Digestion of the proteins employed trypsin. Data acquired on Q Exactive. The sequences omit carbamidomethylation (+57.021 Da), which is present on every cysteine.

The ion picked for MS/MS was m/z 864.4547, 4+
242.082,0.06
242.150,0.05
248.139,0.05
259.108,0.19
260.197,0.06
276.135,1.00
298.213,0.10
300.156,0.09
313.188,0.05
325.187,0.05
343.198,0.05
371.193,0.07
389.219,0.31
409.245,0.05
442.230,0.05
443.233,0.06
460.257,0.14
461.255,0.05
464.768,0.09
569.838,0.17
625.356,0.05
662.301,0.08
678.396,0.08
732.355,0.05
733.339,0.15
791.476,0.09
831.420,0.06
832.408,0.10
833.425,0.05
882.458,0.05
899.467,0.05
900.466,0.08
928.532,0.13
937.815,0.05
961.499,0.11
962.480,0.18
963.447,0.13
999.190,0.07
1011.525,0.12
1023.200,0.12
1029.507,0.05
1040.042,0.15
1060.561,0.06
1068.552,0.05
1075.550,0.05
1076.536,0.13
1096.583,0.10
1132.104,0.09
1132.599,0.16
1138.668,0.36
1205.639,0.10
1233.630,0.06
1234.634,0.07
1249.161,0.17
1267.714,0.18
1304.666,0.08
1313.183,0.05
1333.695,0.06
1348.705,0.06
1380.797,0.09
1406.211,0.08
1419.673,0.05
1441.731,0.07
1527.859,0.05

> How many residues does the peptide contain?
31 residues.

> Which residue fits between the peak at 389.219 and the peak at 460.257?
The two peaks differ by 71.038; this matches alanine (A), residue mass 71.037.

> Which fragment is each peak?
260.197 → y2
678.396 → y6
791.476 → y7
928.532 → y8
464.768 → y8++
1138.668 → y10
569.838 → y10++
1267.714 → y11
1380.797 → y12
1527.859 → y13
1011.525 → y17++
1040.042 → y18++
1096.583 → y19++
1132.104 → y20++
1205.639 → y21++
1249.161 → y22++
1313.183 → y23++
1348.705 → y24++
899.467 → y24+++
1406.211 → y25++
937.815 → y25+++
1441.731 → y26++
961.499 → y26+++
1060.561 → y29+++
276.135 → b2
389.219 → b3
460.257 → b4
625.356 → y11-H2O++
1304.666 → y23-NH3++
259.108 → b2-NH3
443.233 → b4-NH3
1029.507 → b19-NH3++
248.139 → a2
242.150 → int(QL)
298.213 → int(LAL)
300.156 → int(LAD)
313.188 → int(QLA)
371.193 → int(ALAD)
461.255 → b4 isotope
1132.599 → y20++ isotope

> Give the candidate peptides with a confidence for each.
FQLALADAQSFALGHDNQFIEPIHLMSSLLK (very high, 99%)